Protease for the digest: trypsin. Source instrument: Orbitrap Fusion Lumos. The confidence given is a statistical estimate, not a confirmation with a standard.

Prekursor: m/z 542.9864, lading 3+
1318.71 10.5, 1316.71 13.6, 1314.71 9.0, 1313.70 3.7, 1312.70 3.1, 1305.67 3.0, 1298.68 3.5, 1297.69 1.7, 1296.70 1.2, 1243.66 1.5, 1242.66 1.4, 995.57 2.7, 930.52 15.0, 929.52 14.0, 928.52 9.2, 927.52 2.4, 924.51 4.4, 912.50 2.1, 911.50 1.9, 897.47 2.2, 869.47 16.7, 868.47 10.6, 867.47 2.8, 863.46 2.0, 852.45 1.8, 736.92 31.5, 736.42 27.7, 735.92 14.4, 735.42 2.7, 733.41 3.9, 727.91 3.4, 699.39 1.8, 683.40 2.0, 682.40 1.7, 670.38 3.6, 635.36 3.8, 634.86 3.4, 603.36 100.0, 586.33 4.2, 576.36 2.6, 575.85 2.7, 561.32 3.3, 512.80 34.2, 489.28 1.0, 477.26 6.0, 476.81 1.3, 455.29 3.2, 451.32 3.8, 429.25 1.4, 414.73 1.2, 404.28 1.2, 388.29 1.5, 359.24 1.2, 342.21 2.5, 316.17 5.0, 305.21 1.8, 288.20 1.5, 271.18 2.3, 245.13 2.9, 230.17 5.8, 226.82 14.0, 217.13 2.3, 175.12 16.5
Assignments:
mz,ion
175.12,y1
217.13,internal PF-28
245.13,internal PF
271.18,y2-17
288.20,y2
305.21,tag ion
316.17,internal PFA
342.21,y3-17
359.24,y3
429.25,internal PFAL
455.29,b3(2+)
477.26,b2
489.28,y4-17
512.80,b4(2+)
561.32,b5(2+)
575.85,y7(2+)
586.33,y5-17
603.36,y5
634.86,b6(2+)
635.36,b6(2+) M+1
670.38,b7(2+)
Possible sequences:
* (+304.21)-GDK(+304.21)DPFALR | 0.99
Formula: C61[13C]14H121N15[15N]4O20; Calculated monoisotopic mass: 1625.9386 Da; Intensity explained: 44%; Backbone bonds with an ion: 7 of 8; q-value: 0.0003; Neutral mass: 1625.937 Da; Order not fixed by the main ion series: G1-D2